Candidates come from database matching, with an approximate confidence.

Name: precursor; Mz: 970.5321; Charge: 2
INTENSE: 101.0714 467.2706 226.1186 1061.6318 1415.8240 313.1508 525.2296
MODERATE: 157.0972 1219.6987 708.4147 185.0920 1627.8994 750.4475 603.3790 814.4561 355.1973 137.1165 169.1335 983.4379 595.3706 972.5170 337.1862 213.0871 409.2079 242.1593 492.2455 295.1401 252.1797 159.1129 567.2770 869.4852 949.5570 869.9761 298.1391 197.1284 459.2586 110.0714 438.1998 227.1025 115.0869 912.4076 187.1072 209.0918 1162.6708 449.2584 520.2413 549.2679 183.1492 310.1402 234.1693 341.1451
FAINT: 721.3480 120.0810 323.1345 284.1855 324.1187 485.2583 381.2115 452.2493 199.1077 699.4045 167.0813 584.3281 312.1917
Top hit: SPQPDPVGTPTIFK(+8)PQSK(+8)
Certainty: very likely
PTMs: a heavy SILAC label on K14 and a heavy SILAC label on K18
Theoretical neutral mass: 1939.0386 Da
Cleavages seen: 10 of 17
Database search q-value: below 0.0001
Identified fragments: immonium Q = 101.0714 | immonium F = 120.0810 | y1-H2O = 137.1165 | a2 = 157.0972 | b2-H2O = 167.0813 | int. PV-CO = 169.1335 | b2 = 185.0920 | int. PV = 197.1284 | int. TP = 199.1077 | int. PD = 213.0871 | int. PQ = 226.1186 | int. K(+8)P = 234.1693 | y2 = 242.1593 | int. FK(+8) = 284.1855 | b3-H2O = 295.1401 | int. PDP = 310.1402 | int. PTI = 312.1917 | b3 = 313.1508 | int. QPD = 341.1451 | int. PVGT = 355.1973 | int. PDPV = 409.2079 | int. PQPD = 438.1998 | y4-H2O = 449.2584 | int. PVGTP = 452.2493 | int. PTIF = 459.2586 | y4 = 467.2706 | b5 = 525.2296 | int. PDPVGT = 567.2770 | int. PTIFK(+8) = 595.3706 | y5 = 603.3790 | y13-H2O 2+ = 699.4045 | y13 2+ = 708.4147 | b7 = 721.3480 | y6 = 750.4475 | y15 2+ = 814.4561 | y16-H2O 2+ = 869.4852 | y16-NH3 2+ = 869.9761 | y9 = 1061.6318 | y10 = 1162.6708 | y11 = 1219.6987 | y13 = 1415.8240 | y15 = 1627.8994

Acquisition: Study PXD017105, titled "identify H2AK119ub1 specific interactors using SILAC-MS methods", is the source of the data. The sample was sourced from Homo sapiens. Conditions of this sample: strain: HEK293T; material: nuclear extract pull-down; extract: mononucleosome pull-down, in-gel digest; bait: H2AK119ub1 mononucleosome and unmodified H2A mononucleosome mixed. Proteins were proteolysed with trypsin. Instrument: Q Exactive, HCD.